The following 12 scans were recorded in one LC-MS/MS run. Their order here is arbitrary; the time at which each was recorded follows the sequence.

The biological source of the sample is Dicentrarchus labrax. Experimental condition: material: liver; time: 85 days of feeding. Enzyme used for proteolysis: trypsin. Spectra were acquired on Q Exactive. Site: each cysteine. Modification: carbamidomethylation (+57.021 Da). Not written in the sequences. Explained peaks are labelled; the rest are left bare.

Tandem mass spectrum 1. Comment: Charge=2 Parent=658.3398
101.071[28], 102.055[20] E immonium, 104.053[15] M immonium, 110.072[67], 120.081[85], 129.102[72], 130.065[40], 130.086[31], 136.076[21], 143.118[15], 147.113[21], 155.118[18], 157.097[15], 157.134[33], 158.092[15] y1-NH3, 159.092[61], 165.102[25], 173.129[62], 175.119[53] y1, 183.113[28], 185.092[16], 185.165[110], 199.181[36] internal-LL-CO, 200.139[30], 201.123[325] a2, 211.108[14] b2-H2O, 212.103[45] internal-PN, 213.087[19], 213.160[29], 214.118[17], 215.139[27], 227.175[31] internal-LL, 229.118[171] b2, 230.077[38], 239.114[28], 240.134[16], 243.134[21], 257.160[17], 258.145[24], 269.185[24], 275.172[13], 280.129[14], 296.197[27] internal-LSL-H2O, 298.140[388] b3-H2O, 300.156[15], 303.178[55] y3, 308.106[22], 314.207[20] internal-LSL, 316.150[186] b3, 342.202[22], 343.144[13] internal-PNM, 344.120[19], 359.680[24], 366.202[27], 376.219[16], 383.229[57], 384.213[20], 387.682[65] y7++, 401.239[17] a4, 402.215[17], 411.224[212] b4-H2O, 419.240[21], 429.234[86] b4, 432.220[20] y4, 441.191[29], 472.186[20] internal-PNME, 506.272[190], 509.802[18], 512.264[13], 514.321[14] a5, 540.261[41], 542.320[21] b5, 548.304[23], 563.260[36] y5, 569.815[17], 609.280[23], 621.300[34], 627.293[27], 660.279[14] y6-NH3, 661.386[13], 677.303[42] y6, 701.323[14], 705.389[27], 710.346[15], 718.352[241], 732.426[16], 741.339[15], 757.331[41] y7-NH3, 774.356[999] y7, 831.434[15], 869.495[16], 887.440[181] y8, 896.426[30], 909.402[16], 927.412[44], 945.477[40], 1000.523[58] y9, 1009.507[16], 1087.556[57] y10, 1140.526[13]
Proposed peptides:
* DLSLLPNMEAGR	confident
Recorded at 110.1 min

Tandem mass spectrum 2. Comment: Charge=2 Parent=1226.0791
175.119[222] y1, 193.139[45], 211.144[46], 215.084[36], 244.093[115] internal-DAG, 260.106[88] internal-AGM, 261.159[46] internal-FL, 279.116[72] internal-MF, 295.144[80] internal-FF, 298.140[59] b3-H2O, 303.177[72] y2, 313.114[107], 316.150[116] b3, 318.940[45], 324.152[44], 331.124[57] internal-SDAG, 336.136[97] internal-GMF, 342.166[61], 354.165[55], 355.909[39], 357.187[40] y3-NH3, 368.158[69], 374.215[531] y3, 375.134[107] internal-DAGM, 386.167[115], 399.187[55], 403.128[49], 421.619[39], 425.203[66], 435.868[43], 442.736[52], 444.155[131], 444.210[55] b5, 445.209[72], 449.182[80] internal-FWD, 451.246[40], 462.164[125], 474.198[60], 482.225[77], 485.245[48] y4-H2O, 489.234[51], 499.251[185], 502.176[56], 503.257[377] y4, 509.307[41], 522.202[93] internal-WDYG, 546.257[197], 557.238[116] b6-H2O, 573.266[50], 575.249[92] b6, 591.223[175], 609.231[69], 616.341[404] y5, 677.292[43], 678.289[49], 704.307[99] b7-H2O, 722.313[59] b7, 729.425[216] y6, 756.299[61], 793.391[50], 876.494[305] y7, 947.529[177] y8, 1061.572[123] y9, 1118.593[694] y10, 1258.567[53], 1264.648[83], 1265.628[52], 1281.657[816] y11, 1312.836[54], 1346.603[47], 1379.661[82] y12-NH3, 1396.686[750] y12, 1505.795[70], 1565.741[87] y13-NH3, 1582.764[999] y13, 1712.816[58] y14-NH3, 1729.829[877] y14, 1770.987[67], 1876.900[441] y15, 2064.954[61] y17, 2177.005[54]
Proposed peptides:
* LSDAGMFFWDYGNAFLLEAQR	confident
Recorded at 148.9 min

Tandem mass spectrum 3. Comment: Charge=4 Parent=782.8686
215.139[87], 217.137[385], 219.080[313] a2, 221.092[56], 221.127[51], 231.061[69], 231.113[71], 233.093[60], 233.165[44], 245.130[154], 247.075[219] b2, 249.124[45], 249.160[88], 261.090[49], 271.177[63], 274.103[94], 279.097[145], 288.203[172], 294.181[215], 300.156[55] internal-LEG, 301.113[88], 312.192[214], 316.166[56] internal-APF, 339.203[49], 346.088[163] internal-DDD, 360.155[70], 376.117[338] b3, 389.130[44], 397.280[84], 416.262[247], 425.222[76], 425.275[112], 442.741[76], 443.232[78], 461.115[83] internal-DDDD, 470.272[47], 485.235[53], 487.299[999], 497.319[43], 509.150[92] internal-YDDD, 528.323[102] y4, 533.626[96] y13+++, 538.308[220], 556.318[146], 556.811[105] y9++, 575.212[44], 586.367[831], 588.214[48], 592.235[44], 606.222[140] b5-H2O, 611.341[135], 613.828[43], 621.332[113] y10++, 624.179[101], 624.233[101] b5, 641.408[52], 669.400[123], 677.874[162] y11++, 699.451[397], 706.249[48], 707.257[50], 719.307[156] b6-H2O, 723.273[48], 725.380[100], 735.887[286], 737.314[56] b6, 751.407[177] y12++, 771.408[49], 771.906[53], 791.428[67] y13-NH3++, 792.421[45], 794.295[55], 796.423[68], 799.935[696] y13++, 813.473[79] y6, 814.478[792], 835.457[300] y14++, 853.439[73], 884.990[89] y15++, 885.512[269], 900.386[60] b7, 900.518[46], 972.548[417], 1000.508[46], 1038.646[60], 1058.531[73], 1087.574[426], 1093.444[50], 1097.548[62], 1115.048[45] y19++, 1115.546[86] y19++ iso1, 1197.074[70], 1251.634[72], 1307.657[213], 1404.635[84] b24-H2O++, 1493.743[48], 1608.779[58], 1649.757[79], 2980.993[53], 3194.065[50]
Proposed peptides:
* DMEFTIYDDDDVAPFLEGLEERPQRK	confident
Probable second peptide in the scan: MLPTIIADNAGYDSADLVAQLR (3+, m/z 783.07): b2 245.130, y2 288.203, y3 416.262, b4 443.232, y4 487.299, b5 556.318, y5 586.367, b6 669.400, y6 699.451, y7 814.478, y8 885.512, y9 972.548, y10 1087.574, y12 1307.657
Recorded at 140.1 min

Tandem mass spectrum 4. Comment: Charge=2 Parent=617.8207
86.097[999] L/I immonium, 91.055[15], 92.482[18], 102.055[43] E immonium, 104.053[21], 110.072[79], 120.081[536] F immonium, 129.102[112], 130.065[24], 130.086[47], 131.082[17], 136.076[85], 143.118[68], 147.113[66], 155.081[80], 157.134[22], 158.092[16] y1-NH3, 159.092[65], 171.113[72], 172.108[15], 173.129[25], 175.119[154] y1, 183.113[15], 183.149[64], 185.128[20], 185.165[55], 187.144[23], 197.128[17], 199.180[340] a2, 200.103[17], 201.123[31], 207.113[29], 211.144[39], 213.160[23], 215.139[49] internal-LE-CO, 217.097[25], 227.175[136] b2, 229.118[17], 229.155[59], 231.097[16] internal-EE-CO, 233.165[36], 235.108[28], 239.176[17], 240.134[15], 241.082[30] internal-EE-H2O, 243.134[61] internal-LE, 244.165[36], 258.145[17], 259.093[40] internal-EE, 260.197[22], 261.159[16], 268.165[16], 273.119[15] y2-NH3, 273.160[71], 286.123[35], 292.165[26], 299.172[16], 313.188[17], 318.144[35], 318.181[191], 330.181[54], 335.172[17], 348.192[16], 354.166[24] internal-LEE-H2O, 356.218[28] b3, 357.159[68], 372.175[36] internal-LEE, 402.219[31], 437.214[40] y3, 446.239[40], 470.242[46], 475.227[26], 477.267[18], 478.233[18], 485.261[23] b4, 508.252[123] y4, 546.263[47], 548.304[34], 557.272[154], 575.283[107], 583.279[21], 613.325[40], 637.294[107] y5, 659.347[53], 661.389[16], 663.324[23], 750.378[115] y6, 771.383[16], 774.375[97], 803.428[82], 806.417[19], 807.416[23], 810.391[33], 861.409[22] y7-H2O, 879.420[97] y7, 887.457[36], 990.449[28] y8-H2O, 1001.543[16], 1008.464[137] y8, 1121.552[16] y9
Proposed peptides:
* LLEELEAFDR	confident
Recorded at 110.0 min

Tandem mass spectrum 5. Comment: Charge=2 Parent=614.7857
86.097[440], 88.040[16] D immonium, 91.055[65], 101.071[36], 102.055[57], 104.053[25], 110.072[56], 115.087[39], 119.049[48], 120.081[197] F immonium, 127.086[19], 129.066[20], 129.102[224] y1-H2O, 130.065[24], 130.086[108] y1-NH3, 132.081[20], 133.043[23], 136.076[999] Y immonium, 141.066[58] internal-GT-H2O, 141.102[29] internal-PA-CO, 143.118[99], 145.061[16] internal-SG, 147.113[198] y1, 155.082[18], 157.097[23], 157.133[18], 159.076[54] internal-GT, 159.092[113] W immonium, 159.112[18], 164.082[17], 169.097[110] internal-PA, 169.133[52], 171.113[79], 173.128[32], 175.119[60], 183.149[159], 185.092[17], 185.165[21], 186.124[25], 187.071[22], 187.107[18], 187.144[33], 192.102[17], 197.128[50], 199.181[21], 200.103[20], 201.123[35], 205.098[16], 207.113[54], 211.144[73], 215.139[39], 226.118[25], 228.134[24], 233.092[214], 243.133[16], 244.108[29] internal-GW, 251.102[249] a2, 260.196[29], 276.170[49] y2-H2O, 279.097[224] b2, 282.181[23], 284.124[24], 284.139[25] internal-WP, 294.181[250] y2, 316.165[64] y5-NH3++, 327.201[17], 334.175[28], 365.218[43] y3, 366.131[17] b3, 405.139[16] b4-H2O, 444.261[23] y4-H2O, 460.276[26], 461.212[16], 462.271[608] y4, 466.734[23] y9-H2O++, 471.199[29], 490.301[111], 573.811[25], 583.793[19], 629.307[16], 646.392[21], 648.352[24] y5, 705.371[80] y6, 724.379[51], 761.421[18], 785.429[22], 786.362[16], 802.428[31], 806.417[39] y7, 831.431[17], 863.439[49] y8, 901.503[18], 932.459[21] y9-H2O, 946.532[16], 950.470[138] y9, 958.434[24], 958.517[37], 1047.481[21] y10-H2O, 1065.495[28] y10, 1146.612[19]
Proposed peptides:
* YDSGTGWPAFK	confident
Recorded at 80.0 min

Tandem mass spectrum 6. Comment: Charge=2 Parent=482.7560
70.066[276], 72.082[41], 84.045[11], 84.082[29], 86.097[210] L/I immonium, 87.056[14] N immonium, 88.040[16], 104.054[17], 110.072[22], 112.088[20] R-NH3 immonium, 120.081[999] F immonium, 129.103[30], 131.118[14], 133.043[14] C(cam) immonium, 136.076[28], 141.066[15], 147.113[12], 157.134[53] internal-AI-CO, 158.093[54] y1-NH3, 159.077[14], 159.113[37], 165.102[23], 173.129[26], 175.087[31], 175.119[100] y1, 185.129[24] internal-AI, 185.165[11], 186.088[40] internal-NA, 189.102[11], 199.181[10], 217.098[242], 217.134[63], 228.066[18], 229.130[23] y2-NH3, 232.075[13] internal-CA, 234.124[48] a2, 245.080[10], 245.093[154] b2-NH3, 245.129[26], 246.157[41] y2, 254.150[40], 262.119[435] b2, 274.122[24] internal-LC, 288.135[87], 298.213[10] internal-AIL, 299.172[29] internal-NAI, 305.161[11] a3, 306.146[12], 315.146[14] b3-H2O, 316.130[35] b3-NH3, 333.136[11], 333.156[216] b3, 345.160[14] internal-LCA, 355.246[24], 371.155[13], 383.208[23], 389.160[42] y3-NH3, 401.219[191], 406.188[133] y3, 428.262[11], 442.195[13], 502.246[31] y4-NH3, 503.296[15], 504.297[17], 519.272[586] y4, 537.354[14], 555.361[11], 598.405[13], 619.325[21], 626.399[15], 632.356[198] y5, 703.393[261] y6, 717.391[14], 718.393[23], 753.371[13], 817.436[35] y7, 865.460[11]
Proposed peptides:
* FNAILCAR	confident
Recorded at 55.3 min

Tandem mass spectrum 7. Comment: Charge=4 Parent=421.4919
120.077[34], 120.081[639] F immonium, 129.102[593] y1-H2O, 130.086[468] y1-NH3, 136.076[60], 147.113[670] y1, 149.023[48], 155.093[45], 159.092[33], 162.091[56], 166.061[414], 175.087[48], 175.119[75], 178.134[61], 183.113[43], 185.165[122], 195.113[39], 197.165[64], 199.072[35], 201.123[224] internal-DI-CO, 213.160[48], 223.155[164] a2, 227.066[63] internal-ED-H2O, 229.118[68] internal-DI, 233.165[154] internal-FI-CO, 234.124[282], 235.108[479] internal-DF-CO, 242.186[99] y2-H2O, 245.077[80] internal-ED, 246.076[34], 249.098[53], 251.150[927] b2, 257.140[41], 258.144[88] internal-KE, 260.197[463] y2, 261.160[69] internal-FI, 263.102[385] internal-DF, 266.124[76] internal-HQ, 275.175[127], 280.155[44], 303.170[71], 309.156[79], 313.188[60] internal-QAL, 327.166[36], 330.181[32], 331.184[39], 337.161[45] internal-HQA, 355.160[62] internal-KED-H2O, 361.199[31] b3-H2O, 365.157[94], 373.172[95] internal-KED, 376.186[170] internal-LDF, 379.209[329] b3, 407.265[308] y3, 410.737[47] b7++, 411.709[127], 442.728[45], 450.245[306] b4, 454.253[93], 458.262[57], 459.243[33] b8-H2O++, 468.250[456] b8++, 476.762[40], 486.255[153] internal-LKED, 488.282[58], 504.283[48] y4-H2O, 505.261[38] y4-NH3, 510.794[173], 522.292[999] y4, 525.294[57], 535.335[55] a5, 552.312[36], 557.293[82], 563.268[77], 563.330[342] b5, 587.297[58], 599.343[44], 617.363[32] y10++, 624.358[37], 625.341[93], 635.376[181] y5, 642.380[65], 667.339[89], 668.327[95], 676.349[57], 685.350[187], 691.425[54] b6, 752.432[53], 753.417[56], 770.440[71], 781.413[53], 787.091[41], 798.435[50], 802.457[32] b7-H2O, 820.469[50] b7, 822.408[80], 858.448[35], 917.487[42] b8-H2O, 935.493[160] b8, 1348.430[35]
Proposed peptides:
* IHQALKEDILDFIK	confident
Recorded at 94.3 min

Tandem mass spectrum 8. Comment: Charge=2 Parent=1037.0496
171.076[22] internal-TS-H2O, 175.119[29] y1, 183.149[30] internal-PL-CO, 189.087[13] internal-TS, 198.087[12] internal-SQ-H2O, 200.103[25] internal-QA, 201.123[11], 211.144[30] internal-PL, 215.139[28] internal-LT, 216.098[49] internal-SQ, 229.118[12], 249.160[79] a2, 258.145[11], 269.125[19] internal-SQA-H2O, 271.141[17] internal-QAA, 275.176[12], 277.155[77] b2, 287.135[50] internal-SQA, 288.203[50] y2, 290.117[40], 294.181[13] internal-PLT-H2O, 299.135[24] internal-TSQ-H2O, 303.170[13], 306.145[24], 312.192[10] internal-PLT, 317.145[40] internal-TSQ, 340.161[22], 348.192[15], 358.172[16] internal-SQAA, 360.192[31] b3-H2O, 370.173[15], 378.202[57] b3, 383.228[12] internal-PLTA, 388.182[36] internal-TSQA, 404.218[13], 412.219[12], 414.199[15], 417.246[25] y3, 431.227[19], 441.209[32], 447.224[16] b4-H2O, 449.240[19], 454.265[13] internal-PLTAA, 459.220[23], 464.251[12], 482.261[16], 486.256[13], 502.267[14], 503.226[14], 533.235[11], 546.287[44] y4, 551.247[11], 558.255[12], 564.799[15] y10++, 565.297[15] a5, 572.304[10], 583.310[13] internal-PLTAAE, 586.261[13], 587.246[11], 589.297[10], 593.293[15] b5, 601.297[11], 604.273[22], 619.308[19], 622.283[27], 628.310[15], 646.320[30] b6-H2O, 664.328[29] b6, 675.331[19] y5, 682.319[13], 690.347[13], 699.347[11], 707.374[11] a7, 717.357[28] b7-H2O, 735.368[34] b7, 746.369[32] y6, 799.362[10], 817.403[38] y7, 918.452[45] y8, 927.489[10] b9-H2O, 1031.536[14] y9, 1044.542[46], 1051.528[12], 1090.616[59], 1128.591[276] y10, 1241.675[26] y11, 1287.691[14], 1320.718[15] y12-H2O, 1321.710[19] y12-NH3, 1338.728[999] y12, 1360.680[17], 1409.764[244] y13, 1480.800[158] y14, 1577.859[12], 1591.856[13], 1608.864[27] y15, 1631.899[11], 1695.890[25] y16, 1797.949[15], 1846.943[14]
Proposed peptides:
* YLTSQAAPLPLTAAEEELR	confident
Recorded at 115.9 min

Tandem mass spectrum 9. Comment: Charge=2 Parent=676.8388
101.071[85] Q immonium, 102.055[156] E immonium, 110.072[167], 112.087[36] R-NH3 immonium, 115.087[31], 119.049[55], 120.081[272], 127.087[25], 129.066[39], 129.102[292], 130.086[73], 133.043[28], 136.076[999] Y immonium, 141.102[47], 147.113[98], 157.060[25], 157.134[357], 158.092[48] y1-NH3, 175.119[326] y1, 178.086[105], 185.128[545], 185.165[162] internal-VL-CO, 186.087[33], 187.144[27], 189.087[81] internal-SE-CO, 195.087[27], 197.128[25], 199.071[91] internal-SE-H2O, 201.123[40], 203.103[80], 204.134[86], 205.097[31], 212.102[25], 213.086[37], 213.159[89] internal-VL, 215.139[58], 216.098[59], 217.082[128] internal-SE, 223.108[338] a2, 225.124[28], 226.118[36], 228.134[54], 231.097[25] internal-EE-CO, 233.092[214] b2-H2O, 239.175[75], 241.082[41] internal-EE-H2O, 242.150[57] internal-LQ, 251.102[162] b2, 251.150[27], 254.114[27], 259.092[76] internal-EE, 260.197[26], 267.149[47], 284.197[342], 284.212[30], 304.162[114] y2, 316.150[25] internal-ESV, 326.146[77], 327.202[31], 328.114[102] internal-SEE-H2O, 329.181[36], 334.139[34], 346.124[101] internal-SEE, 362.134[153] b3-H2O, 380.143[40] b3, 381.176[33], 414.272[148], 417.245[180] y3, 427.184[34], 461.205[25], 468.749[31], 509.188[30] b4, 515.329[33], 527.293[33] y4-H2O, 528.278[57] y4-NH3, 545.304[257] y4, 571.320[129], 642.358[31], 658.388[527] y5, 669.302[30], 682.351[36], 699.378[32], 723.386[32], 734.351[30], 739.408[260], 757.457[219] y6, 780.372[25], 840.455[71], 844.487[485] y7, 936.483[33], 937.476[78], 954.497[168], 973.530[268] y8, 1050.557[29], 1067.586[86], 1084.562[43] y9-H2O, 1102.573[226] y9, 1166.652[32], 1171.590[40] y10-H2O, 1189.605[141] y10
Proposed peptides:
* YSEESVLQLER	confident
Probable second peptide in the scan: AIVINTPNNPLGK (2+, m/z 675.89): y1 147.113, b2 185.128, y2 204.134, b3 284.197, y4 414.272, y6 642.358, y7 739.408, y8 840.455, y9 954.497, y10 1067.586, y11 1166.652
Recorded at 73.3 min

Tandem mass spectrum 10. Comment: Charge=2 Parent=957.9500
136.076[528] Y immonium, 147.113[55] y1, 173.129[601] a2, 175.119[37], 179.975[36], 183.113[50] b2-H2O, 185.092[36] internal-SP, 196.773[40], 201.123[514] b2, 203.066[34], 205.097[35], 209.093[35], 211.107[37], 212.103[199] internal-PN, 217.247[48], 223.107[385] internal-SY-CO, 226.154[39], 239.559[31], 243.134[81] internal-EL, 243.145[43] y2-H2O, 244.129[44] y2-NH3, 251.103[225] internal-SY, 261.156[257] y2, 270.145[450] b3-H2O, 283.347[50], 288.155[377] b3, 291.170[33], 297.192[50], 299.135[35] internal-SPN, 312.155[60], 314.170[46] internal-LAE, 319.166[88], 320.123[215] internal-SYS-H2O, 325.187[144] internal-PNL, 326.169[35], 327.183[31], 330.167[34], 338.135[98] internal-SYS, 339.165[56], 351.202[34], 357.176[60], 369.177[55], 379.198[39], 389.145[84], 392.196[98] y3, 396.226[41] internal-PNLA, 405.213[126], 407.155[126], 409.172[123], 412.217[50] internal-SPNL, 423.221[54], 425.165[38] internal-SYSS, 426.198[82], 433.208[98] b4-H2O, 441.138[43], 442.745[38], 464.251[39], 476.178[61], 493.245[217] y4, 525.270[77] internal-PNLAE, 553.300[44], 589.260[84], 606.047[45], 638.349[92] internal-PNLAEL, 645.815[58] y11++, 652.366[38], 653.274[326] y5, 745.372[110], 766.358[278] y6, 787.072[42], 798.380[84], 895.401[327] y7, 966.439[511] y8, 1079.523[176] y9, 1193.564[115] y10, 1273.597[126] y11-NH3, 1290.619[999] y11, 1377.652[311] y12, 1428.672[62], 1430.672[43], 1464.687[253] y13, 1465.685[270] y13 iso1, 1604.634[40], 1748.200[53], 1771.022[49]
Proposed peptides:
* SLSYSSPNLAELCTMNK	confident
Recorded at 95.7 min

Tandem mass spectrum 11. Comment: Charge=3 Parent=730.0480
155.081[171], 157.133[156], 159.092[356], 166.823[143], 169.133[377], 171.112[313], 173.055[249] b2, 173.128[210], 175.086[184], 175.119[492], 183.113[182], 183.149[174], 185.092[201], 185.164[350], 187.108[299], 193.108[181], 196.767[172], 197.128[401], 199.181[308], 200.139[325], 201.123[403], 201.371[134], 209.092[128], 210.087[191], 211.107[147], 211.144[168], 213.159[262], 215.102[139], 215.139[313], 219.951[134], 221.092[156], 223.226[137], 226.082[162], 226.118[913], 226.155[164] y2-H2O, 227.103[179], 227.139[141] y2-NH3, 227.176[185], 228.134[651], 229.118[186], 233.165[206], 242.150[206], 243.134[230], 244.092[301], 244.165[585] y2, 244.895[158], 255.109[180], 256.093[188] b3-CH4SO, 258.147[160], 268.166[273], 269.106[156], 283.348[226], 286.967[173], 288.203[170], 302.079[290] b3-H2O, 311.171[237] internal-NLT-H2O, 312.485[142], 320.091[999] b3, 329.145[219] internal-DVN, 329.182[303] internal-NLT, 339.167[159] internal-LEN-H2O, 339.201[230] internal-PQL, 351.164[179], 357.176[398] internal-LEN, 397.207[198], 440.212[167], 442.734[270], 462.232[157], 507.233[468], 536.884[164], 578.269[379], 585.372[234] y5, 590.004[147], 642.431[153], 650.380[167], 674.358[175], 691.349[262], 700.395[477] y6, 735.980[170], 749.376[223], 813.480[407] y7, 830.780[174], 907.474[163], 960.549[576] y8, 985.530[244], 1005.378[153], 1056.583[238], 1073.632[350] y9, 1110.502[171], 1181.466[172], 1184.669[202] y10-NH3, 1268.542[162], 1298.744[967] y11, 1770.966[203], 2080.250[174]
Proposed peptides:
* DGM(ox)LENLTPQLFLDVNKPK	confident
Recorded at 125.9 min

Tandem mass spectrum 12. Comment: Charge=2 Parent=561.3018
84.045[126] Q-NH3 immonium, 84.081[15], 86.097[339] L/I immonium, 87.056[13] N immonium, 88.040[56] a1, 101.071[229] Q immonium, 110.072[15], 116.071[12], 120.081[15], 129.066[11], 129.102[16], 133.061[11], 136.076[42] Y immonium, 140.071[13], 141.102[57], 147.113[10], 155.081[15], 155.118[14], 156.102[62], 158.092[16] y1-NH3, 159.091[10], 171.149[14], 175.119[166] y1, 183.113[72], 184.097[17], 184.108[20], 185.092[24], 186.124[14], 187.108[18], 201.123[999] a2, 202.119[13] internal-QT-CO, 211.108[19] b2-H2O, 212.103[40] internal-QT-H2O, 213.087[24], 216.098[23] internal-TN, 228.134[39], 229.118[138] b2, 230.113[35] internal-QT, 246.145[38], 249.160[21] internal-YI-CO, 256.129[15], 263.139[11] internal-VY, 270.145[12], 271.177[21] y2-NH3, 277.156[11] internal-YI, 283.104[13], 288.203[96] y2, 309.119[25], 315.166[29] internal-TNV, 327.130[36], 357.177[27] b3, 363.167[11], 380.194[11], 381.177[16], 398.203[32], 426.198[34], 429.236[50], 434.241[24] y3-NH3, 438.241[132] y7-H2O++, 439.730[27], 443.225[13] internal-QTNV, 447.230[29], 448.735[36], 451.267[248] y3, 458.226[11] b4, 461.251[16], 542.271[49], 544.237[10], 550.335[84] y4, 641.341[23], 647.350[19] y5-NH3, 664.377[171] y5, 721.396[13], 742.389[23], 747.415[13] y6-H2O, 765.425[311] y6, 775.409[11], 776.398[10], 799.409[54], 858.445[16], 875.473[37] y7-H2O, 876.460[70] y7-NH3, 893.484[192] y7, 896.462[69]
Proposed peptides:
* DIQTNVYIR	confident
Recorded at 61.1 min